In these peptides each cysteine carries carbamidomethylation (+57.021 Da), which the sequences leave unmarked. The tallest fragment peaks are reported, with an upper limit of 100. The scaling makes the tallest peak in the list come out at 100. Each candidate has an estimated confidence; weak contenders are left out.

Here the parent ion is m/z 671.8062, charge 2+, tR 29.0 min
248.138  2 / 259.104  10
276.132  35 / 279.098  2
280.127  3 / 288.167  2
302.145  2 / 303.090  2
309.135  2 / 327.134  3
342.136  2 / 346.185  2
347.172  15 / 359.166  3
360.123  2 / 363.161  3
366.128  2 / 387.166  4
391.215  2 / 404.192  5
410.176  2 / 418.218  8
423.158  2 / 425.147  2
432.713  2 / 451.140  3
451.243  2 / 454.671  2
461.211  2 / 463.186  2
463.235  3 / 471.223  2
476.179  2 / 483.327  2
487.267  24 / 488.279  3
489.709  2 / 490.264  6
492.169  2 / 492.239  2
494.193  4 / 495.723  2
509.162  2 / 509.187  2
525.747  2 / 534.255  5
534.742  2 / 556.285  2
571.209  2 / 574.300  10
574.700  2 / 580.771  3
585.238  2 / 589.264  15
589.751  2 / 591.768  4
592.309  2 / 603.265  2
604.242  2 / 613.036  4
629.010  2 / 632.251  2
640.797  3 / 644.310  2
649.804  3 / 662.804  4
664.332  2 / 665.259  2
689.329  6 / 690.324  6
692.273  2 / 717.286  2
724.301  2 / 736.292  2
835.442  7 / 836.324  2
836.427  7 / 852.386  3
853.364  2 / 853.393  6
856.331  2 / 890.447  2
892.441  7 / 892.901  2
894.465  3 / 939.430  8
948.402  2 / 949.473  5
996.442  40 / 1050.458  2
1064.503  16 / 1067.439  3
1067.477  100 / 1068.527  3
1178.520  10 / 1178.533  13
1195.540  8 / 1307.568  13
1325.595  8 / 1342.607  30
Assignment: FQAGSYDSPGWK (prob. 99%)
Modifications: none | Elemental formula: C62H83N15O19 | Calculated monoisotopic mass: 1341.5990 Da | Share of listed intensity explained: 58% | Cleavages seen: 8 of 11 | From protein: DNA 3'-5' helicase (uvrD, A0A0H3C7U0) | Species: Caulobacter vibrioides | Precursor neutral mass: 1341.598 Da
Peak assignments:
m/z 487.267: y(4)
m/z 574.300: y(5)
m/z 689.329: y(6)
m/z 852.386: y(7)
m/z 939.430: y(8)
m/z 996.442: y(9)
m/z 1067.477: y(10)
m/z 1195.540: y(11)
m/z 276.132: b(2)
m/z 347.172: b(3)
m/z 404.192: b(4)
m/z 556.285: y(5)-18
m/z 461.211: y(8)-18(2+)
m/z 1050.458: y(10)-17
m/z 1178.520: y(11)-17
m/z 589.264: y(11)-18(2+)
m/z 589.751: y(11)-17(2+)
m/z 259.104: b(2)-17
m/z 387.166: b(4)-17
m/z 248.138: a(2)
m/z 662.804: precursor-18(2+)
m/z 1342.607: precursor
m/z 279.098: internal YD
m/z 366.128: internal SYD
m/z 463.186: internal YDSP

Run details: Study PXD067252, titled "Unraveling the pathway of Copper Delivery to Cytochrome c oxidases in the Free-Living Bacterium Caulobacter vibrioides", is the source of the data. The biological source of the sample is Caulobacter vibrioides NA1000. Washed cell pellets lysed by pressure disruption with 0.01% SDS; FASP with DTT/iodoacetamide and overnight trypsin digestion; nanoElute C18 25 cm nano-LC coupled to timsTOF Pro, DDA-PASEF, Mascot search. Digestion enzyme: trypsin. Measurements were performed with timsTOF Pro as the instrument.